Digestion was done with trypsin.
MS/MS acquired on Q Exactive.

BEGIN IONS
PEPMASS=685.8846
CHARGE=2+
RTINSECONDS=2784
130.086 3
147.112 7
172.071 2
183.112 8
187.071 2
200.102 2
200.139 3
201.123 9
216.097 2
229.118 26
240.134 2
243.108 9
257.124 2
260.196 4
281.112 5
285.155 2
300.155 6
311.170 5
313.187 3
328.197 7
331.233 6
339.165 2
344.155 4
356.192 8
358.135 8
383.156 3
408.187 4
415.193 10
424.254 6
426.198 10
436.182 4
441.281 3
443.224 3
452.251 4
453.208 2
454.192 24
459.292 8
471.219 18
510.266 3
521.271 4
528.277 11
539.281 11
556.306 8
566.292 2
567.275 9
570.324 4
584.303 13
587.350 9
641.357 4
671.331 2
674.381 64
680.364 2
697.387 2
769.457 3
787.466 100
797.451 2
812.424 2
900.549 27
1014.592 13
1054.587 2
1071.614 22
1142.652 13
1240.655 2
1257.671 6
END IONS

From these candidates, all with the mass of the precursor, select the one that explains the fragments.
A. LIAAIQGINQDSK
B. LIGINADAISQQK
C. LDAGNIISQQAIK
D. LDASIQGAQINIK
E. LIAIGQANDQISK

Answer: C

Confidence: almost certain, 99%
Ions assigned:
mz,ion
130.086,y1-NH3
147.112,y1
172.071,internal GN
187.071,internal DA
200.102,internal QA
201.123,a2
216.097,internal SQ
229.118,b2
243.108,internal AGN
257.124,internal QQ
260.196,y2
285.155,internal GNI
300.155,b3
313.187,internal QAI
331.233,y3
339.165,b4-H2O
344.155,internal SQQ
356.192,internal AGNI
358.135,internal DAGN
415.193,internal SQQA
441.281,y4-H2O
443.224,a5
453.208,b5-H2O
454.192,b5-NH3
459.292,y4
471.219,b5
556.306,a6
566.292,b6-H2O
567.275,b6-NH3
570.324,y5-NH3
584.303,b6
587.350,y5
674.381,y6
680.364,b7-NH3
697.387,b7
769.457,y7-H2O
787.466,y7
900.549,y8
1014.592,y9
1054.587,y10-NH3
1071.614,y10
1142.652,y11
1240.655,y12-NH3
1257.671,y12